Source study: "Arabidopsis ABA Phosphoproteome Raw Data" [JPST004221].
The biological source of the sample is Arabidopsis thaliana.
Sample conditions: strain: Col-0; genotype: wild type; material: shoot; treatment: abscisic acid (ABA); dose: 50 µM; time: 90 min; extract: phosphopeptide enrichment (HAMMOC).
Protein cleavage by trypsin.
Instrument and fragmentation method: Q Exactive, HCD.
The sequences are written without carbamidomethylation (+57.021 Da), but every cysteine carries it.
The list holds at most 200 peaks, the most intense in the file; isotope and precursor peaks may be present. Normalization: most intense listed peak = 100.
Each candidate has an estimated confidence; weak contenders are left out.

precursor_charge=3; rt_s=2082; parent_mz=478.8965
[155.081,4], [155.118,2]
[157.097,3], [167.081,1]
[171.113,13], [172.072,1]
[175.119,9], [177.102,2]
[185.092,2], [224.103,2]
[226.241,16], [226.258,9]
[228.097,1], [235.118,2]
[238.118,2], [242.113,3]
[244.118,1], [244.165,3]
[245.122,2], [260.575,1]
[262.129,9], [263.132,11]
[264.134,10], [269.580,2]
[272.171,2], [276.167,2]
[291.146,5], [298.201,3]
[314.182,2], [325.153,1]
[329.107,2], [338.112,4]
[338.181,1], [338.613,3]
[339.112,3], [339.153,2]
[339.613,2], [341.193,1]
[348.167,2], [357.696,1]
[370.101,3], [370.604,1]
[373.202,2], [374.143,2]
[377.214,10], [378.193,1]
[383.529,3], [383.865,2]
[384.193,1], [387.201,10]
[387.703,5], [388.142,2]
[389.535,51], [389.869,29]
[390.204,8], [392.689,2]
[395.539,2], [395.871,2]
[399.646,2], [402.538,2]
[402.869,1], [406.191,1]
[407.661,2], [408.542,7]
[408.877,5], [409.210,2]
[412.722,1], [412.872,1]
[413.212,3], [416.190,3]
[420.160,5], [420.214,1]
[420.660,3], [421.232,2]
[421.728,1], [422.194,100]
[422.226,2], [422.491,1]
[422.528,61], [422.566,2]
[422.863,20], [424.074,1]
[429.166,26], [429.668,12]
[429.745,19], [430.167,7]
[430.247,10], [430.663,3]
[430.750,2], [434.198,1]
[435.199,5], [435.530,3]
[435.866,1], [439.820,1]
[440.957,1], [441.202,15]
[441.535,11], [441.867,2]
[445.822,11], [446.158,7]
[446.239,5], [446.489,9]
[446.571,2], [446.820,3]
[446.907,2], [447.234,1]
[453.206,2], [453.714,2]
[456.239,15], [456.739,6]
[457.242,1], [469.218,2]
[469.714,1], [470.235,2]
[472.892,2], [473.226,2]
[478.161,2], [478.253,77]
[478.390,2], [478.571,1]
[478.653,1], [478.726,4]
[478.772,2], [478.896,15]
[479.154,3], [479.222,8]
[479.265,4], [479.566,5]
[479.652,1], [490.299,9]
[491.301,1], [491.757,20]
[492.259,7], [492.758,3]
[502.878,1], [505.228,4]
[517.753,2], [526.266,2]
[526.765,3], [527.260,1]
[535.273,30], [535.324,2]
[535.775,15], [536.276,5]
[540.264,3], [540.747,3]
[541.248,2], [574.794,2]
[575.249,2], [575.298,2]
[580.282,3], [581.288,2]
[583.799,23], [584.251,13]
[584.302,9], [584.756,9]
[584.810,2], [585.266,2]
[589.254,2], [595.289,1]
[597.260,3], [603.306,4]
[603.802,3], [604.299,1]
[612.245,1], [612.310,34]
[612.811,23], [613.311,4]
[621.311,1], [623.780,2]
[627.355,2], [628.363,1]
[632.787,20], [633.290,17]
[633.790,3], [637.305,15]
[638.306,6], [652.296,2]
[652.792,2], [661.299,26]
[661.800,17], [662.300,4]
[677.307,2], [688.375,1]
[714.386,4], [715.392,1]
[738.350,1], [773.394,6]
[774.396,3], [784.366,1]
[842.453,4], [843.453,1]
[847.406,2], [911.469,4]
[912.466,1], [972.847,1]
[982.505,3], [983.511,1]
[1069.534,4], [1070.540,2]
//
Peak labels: 175.119 (y1); 276.167 (y2); 377.214 (y3); 490.299 (y4); 627.355 (y5); 314.182 (y5++); 714.386 (y6); 357.696 (y6++); 842.453 (y7); 421.728 (y7++); 505.228 (y8++); 540.747 (y9++); 632.787 (y11++); 422.194 (y11+++); 661.299 (y12++); 441.202 (y12+++); 171.113 (b2); 412.722 (y7-H2O++); 413.212 (y7-NH3++); 911.469 (y8-H3PO4); 456.239 (y8-H3PO4++); 982.505 (y9-H3PO4); 491.757 (y9-H3PO4++); 1069.534 (y10-H3PO4); 535.273 (y10-H3PO4++); 583.799 (y11-H3PO4++); 623.780 (y11-H2O++); 612.310 (y12-H3PO4++); 652.296 (y12-H2O++); 847.406 (b9-H3PO4); 446.239 (precursor-H3PO4+++); 472.892 (precursor-H2O+++); 478.896 (precursor+++); 224.103 (int. GPS-H2O); 242.113 (int. GPS); 338.181 (int. SHI); 422.528 (y11+++ isotope); 422.863 (y11+++ 2nd isotope); 441.535 (y12+++ isotope); 441.867 (y12+++ 2nd isotope); 446.571 (precursor-H3PO4+++ isotope); 446.907 (precursor-H3PO4+++ 2nd isotope); 456.739 (y8-H3PO4++ isotope); 457.242 (y8-H3PO4++ 2nd isotope); 473.226 (precursor-H2O+++ isotope); 491.301 (y4 isotope); 492.259 (y9-H3PO4++ isotope); 492.758 (y9-H3PO4++ 2nd isotope); 535.775 (y10-H3PO4++ isotope); 536.276 (y10-H3PO4++ 2nd isotope); 541.248 (y9++ isotope); 584.302 (y11-H3PO4++ isotope); 612.811 (y12-H3PO4++ isotope); 613.311 (y12-H3PO4++ 2nd isotope); 628.363 (y5 isotope); 633.290 (y11++ isotope); 633.790 (y11++ 2nd isotope); 652.792 (y12-H2O++ isotope); 661.800 (y12++ isotope); 662.300 (y12++ 2nd isotope); 715.392 (y6 isotope); 843.453 (y7 isotope); 912.466 (y8-H3PO4 isotope); 983.511 (y9-H3PO4 isotope); 1070.540 (y10-H3PO4 isotope)
Best candidate: LGPSAS[Phospho]QSHITTR
Match confidence: confident, 99%
Mods: phosphorylation on S6; Calculated monoisotopic mass: 1433.6664 Da; Error: +0.9 ppm; Matched intensity: 50%; Backbone bonds with an ion: 11 of 12; Measured neutral mass: 1433.668 Da; Order not fixed by the main ion series: P3-S4